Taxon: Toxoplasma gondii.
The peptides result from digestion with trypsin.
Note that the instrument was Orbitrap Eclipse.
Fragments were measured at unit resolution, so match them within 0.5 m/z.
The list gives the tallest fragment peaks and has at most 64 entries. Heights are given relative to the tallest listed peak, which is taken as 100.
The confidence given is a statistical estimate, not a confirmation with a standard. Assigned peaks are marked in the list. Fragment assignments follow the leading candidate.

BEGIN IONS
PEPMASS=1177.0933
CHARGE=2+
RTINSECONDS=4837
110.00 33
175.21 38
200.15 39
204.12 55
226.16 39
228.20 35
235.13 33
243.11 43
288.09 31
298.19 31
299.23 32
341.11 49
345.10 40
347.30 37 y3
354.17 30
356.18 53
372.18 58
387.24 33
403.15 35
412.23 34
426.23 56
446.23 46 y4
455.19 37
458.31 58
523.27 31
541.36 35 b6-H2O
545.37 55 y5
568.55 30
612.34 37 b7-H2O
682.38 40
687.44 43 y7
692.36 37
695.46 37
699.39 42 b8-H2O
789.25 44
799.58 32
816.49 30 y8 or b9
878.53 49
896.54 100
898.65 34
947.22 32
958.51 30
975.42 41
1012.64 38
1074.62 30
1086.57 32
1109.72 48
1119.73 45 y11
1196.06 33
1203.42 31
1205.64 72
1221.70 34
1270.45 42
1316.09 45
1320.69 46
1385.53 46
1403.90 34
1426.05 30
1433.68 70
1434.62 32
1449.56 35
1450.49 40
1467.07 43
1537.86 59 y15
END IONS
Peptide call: TALSDAASVASLM[+15.9949]TTTEAAVVEAK
ID confidence: fairly high
Modifications: oxidation on M13 | Calculated monoisotopic mass: 2352.1730 Da | Precursor error: -0.4 ppm | Protein's organism: Toxoplasma gondii | Residues the ladder does not order: T1-V9, A10-M13, T14-E17, E22-K24